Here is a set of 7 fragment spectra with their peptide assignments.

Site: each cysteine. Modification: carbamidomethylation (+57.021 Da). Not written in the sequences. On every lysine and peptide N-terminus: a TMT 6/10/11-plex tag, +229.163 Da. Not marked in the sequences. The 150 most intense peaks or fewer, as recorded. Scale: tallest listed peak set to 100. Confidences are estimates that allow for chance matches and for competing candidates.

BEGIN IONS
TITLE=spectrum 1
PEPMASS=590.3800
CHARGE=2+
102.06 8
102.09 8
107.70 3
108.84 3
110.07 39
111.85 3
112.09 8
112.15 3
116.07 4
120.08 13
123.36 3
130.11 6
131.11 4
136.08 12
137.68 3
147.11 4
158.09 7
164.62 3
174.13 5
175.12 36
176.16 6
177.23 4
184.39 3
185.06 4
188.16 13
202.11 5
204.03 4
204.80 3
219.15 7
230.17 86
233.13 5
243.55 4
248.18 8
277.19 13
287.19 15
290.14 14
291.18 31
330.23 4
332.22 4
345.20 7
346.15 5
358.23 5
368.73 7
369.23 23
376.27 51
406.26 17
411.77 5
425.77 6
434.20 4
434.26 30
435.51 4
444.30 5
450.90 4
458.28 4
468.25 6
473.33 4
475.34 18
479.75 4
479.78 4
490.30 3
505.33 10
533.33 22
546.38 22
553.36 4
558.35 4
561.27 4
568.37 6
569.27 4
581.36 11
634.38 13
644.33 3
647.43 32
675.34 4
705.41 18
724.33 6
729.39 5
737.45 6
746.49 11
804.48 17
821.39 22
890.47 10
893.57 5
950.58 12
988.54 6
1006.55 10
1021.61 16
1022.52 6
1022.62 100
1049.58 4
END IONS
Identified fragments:
376.27  y1 +K
475.34  y2 +V
546.38  y3 +A
647.43  y4 +T
746.49  y5 +V
893.57  y6 +F
287.19  b1 +G
434.26  b2 +F
533.33  b3 +V
634.38  b4 +T
705.41  b5 +A
804.48  b6 +V
406.26  a2
505.33  a3
120.08  immonium F
230.17  intact tag
Assignment: GFVTAVK [almost certain]
Monoisotopic mass: 1178.7429 Da | Intensity explained: 37% | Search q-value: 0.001 | From protein: Cathepsin L (NEMVEDRAFT_v1g180651, A7RPY5)

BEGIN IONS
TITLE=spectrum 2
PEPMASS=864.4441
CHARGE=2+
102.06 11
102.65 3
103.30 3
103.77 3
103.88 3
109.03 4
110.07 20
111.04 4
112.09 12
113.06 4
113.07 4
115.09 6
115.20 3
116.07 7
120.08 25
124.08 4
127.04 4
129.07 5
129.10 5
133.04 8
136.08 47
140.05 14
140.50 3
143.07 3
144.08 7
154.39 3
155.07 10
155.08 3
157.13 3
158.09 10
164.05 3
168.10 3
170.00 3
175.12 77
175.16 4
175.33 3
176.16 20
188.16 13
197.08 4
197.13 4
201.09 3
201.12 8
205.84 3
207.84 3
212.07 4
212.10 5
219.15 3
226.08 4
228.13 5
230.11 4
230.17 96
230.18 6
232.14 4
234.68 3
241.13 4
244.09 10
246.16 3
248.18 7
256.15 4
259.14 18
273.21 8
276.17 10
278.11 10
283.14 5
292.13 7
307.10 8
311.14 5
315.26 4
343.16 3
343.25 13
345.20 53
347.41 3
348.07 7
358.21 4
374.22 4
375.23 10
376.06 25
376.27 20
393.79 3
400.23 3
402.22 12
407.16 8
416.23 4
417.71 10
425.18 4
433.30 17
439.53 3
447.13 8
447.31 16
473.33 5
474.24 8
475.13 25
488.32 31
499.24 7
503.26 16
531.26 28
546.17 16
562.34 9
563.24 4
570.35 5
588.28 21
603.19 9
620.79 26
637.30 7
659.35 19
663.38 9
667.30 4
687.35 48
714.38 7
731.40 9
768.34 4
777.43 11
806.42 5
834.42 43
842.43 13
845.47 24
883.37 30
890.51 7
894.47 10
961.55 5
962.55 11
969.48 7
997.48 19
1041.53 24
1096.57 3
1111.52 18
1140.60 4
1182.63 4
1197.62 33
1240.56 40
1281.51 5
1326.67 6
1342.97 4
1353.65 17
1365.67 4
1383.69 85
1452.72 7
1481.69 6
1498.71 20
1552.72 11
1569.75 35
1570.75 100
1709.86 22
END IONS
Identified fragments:
175.12  y1 +R
276.17  y2 +T
375.23  y3 +V
488.32  y4 +L
731.40  y6 +NE
894.47  y7 +Y
1041.53  y8 +F
1140.60  y9 +V
1197.62  y10 +G
1326.67  y11 +E
1383.69  y12 +G
345.20  b1 +D
402.22  b2 +G
531.26  b3 +E
588.28  b4 +G
687.35  b5 +V
834.42  b6 +F
997.48  b7 +Y
1111.52  b8 +N
1240.56  b9 +E
1353.65  b10 +L
1452.72  b11 +V
158.09  y1-NH3
259.14  y2-NH3
358.21  y3-NH3
714.38  y6-NH3
1365.67  y12-H2O
374.22  a2
503.26  a3
659.35  a5
806.42  a6
969.48  a7
201.12  int. VT
226.08  int. NE-H2O
244.09  int. NE
278.11  int. YN
283.14  int. FY-CO
311.14  int. FY
343.16  int. GEGV
407.16  int. YNE
425.18  int. FYN
102.06  immonium E
112.09  immonium R-NH3
120.08  immonium F
136.08  immonium Y
230.17  intact tag
Assignment: DGEGVFYNELVTR [almost certain]
Monoisotopic mass: 1726.8729 Da | Intensity explained: 52% | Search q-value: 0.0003 | From protein: RNA polymerase II-associated factor 1 homolog (NEMVEDRAFT_v1g99040, A7RZS5)

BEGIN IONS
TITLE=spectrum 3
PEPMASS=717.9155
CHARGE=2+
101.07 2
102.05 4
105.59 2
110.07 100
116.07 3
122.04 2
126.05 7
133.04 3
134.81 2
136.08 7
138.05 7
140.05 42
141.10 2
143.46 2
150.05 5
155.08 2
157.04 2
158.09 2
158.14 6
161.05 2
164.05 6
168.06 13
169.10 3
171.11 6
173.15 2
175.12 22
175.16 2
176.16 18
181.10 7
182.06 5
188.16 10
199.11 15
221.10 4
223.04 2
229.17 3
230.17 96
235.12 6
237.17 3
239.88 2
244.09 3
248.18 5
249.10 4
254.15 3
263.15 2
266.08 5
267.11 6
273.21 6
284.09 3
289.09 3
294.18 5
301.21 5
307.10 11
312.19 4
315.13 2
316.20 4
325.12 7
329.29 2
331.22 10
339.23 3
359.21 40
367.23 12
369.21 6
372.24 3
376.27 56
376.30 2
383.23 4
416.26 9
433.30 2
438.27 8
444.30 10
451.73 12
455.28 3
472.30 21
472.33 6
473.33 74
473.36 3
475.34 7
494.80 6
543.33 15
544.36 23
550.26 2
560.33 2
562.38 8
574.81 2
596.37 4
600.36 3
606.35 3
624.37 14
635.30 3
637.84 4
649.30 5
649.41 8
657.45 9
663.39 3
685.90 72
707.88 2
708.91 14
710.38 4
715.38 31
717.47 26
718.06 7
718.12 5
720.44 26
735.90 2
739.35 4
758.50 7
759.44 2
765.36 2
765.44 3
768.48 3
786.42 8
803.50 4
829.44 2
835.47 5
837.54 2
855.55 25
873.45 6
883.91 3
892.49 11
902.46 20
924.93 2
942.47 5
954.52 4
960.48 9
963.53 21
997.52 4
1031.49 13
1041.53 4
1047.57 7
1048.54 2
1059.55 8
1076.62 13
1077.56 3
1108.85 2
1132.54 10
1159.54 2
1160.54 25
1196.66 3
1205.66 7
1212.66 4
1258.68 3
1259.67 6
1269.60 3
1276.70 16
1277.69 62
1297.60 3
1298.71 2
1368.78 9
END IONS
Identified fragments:
376.27  y1 +K
475.34  y2 +V
562.38  y3 +S
649.41  y4 +S
720.44  y5 +A
835.47  y6 +D
892.49  y7 +G
963.53  y8 +A
1076.62  y9 +I
359.21  b1 +E
472.30  b2 +I
543.33  b3 +A
600.36  b4 +G
715.38  b5 +D
786.42  b6 +A
873.45  b7 +S
960.48  b8 +S
1059.55  b9 +V
544.36  y3-H2O
942.47  b8-H2O
1041.53  b9-H2O
331.22  a1
444.30  a2
708.91  precursor-H2O 2+
244.09  int. AGD
315.13  int. AGDA
102.05  immonium E
230.17  intact tag
Assignment: EIAGDASSVK [almost certain]
Monoisotopic mass: 1433.8132 Da | Intensity explained: 32% | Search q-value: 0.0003 | From protein: DNA replication licensing factor MCM7 (MCM7, A7SEF9)

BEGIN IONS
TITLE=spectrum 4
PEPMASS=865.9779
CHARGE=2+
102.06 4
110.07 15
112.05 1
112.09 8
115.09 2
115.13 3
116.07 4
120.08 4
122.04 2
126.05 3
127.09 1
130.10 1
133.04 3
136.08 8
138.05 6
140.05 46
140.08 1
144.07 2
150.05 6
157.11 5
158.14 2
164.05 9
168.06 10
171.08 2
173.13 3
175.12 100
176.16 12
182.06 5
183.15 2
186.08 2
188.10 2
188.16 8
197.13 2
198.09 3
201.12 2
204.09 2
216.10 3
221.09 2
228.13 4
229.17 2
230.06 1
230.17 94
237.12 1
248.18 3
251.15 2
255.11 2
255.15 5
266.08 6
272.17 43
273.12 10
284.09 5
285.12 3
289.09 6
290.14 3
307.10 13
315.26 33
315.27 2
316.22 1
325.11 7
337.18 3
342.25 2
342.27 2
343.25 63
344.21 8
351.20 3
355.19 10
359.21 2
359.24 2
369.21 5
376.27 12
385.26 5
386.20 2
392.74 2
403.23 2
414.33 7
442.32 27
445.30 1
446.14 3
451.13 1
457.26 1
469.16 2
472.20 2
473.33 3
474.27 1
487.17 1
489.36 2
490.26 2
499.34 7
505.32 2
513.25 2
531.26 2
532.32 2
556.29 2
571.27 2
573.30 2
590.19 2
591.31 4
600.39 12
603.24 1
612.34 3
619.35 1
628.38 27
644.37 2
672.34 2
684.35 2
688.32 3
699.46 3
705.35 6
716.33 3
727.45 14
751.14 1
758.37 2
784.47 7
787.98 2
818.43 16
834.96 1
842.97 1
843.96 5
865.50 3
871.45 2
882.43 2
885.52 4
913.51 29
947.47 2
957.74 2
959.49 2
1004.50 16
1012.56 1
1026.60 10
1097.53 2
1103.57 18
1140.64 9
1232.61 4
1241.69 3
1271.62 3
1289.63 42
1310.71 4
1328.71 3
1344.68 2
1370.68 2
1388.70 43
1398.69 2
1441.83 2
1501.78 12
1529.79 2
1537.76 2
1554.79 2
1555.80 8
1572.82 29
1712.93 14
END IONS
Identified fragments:
175.12  y1 +R
290.14  y2 +D
403.23  y3 +I
490.26  y4 +S
591.31  y5 +T
705.35  y6 +N
818.43  y7 +I
947.47  y8 +E
1004.50  y9 +G
1103.57  y10 +V
1232.61  y11 +E
1289.63  y12 +G
1388.70  y13 +V
343.25  b1 +L
442.32  b2 +V
499.34  b3 +G
628.38  b4 +E
727.45  b5 +V
784.47  b6 +G
913.51  b7 +E
1026.60  b8 +I
1140.64  b9 +N
1241.69  b10 +T
1328.71  b11 +S
157.11  y1-H2O
273.12  y2-NH3
386.20  y3-NH3
573.30  y5-H2O
688.32  y6-NH3
1271.62  y12-H2O
1370.68  y13-H2O
1310.71  b11-H2O
315.26  a1
414.33  a2
600.39  a4
699.46  a5
885.52  a7
173.13  int. SI-CO
188.10  int. NT-CO
198.09  int. NT-H2O
201.12  int. SI
216.10  int. NT
228.13  int. IN
102.06  immonium E
112.09  immonium R-NH3
230.17  intact tag
Assignment: LVGEVGEINTSIDR [almost certain]
Monoisotopic mass: 1729.9413 Da | Intensity explained: 59% | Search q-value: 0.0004 | From protein: Tektin (NEMVEDRAFT_v1g229523, A7S6M2)

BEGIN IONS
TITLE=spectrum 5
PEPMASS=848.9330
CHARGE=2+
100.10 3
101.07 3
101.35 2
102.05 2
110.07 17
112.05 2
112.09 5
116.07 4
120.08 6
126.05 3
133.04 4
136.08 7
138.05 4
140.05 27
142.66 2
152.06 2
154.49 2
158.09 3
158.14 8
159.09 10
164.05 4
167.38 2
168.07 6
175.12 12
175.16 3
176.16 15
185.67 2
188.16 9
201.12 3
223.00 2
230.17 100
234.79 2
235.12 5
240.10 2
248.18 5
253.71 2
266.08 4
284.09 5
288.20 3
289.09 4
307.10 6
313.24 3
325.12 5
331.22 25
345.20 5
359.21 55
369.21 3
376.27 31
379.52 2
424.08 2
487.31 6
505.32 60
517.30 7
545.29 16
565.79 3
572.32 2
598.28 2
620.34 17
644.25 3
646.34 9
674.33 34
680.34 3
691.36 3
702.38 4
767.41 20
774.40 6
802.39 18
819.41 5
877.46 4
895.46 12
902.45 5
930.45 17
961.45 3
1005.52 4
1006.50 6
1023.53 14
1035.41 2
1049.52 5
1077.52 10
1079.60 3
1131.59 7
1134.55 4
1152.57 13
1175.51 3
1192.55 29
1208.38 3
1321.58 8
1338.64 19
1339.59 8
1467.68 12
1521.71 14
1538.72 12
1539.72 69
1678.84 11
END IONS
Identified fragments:
376.27  y1 +K
505.32  y2 +E
620.34  y3 +D
767.41  y4 +F
895.46  y5 +Q
1023.53  y6 +Q
1152.57  y7 +E
1338.64  y8 +W
359.21  b1 +E
545.29  b2 +W
674.33  b3 +E
802.39  b4 +Q
930.45  b5 +Q
1077.52  b6 +F
1192.55  b7 +D
1321.58  b8 +E
487.31  y2-H2O
877.46  y5-H2O
1005.52  y6-H2O
1006.50  y6-NH3
1134.55  y7-H2O
1175.51  b7-NH3
331.22  a1
517.30  a2
646.34  a3
774.40  a4
902.45  a5
1049.52  a6
101.07  immonium Q
102.05  immonium E
120.08  immonium F
159.09  immonium W
230.17  intact tag
Assignment: EWEQQFDEK [almost certain]
Monoisotopic mass: 1695.8510 Da | Intensity explained: 60% | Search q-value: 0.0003 | From protein: Cytochrome b5 heme-binding domain-containing protein (NEMVEDRAFT_v1g87603, A7RN50)

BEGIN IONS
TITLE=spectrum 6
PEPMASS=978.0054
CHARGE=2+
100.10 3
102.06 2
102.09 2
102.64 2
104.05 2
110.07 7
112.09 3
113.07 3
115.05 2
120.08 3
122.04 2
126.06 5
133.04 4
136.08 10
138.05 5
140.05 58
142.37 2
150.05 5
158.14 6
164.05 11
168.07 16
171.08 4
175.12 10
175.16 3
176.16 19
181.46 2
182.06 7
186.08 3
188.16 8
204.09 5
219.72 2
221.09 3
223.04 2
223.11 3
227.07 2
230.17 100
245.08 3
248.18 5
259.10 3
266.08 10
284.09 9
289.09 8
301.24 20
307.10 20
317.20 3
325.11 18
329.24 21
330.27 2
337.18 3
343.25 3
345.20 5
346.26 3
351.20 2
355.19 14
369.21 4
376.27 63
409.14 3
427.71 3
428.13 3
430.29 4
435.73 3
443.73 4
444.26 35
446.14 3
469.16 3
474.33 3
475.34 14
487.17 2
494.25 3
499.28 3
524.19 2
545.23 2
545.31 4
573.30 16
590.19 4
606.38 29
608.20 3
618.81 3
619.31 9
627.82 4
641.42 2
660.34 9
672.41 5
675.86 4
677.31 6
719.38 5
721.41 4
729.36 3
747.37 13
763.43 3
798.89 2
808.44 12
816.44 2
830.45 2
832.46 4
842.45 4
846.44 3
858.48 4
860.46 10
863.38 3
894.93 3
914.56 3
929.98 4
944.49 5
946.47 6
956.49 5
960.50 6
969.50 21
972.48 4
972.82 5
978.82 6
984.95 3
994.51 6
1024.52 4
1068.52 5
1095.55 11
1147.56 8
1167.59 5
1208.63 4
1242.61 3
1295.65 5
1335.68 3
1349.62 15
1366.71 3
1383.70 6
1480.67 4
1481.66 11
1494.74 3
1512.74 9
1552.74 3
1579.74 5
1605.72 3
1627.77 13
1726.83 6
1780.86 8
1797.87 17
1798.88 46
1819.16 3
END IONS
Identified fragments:
376.27  y1 +K
475.34  y2 +V
606.38  y3 +M
721.41  y4 +D
808.44  y5 +S
994.51  y7 +GE
1095.55  y8 +T
1208.63  y9 +L
1295.65  y10 +S
329.24  b1 +V
444.26  b2 +D
573.30  b3 +E
660.34  b4 +S
747.37  b5 +S
860.46  b6 +L
1147.56  b9 +TGE
1349.62  b11 +SD
1480.67  b12 +M
1579.74  b13 +V
729.36  b5-H2O
842.45  b6-H2O
301.24  a1
545.31  a3
719.38  a5
832.46  a6
969.50  precursor-NH3 2+
102.06  immonium E
104.05  immonium M
230.17  intact tag
Assignment: VDESSLTGESDMVK [almost certain]
Monoisotopic mass: 1953.9971 Da | Intensity explained: 41% | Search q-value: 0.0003 | From protein: Cation-transporting P-type ATPase N-terminal domain-containing protein (NEMVEDRAFT_v1g166011, A7S3I0)

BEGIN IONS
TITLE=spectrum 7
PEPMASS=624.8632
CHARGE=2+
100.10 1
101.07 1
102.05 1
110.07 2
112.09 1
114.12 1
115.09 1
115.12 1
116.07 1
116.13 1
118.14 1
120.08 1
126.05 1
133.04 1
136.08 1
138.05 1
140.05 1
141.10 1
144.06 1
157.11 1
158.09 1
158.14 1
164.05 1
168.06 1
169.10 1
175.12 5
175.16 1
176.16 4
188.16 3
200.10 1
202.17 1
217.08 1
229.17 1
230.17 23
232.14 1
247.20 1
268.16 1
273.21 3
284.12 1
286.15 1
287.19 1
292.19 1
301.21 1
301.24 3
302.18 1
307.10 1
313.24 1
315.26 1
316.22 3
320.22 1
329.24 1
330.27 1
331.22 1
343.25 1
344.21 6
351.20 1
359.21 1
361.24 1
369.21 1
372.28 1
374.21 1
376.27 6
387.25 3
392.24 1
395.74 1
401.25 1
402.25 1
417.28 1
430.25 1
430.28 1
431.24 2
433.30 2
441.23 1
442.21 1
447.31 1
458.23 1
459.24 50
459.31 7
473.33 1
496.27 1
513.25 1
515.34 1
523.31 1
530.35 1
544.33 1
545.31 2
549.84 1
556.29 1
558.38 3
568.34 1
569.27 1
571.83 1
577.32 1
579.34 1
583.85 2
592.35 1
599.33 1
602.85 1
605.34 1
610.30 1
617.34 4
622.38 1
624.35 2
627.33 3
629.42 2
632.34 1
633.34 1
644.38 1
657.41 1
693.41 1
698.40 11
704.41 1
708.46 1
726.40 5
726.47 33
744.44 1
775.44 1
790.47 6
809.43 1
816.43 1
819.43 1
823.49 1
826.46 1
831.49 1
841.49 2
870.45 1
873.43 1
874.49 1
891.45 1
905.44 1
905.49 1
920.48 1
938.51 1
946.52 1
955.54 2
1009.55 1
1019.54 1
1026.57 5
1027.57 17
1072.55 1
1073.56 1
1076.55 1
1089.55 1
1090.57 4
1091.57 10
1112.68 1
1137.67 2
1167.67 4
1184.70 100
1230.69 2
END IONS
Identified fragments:
376.27  y1 +K
433.30  y2 +G
605.34  y4 +GD
704.41  y5 +V
819.43  y6 +D
920.48  y7 +T
329.24  b1 +V
430.28  b2 +T
545.31  b3 +D
644.38  b4 +V
816.43  b6 +GD
301.24  a1
230.17  intact tag
Assignment: VTDVGDGK [highly likely]
Monoisotopic mass: 1247.7127 Da | Intensity explained: 10% | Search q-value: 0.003 | From protein: Tudor domain-containing protein (NEMVEDRAFT_v1g248415, A7T0X8)

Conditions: The material is from Nematostella vectensis. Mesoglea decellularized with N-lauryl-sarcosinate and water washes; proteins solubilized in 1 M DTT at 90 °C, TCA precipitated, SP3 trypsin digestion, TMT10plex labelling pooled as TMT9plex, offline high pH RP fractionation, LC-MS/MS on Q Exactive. The protein sample was treated with trypsin for digestion. Note that the instrument was Q Exactive.